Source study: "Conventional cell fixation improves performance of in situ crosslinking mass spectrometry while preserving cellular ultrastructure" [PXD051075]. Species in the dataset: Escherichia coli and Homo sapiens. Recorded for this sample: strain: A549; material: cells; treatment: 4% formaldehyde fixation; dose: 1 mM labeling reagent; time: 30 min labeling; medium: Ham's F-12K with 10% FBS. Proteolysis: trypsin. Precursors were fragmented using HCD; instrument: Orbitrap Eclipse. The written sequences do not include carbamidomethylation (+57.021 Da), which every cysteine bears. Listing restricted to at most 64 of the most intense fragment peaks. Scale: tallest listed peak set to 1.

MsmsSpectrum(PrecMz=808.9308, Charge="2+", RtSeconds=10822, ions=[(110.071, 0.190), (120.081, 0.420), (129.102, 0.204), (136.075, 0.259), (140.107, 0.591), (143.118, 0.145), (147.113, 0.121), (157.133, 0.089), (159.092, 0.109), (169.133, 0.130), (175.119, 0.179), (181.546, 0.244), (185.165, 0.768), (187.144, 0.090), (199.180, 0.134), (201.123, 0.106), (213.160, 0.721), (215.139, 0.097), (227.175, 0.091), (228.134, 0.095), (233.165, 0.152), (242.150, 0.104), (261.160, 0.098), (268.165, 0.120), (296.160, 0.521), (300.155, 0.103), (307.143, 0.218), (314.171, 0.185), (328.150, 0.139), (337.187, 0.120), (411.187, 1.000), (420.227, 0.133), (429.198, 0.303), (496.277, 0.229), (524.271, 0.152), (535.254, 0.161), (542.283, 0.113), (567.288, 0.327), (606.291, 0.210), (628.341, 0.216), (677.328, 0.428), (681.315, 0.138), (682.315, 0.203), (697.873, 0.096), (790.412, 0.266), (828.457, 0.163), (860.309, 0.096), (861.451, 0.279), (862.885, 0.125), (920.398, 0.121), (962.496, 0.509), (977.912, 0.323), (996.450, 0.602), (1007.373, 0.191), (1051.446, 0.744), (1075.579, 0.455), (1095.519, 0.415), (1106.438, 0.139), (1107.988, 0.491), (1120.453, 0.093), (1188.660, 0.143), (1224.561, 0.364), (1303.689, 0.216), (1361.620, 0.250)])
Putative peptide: EK(prop)DILTAIAADLCK
ID confidence: 90%
Elemental formula: C70H121N17O24S | Backbone bonds with an ion: 12 of 13 | From protein: Aldehyde dehydrogenase family 3 member A2 (ALDH3A2, P51648) | Taxon: Homo sapiens | Neutral mass: 1615.847 Da | Order not shown by the fragments: E1-K2
Fragment ions:
y1 147.113
y2 307.143
y3 420.227
y4 535.254
y5 606.291
y6 677.328
y7 790.412
y8 861.451
y9 962.496
y10 1075.579
y11 1188.660
y12 1303.689
b2 314.171
b3 429.198
b4 542.283
y1-H2O 129.102
b2-H2O 296.160
b3-H2O 411.187
b4-H2O 524.271
int(ADL) 300.155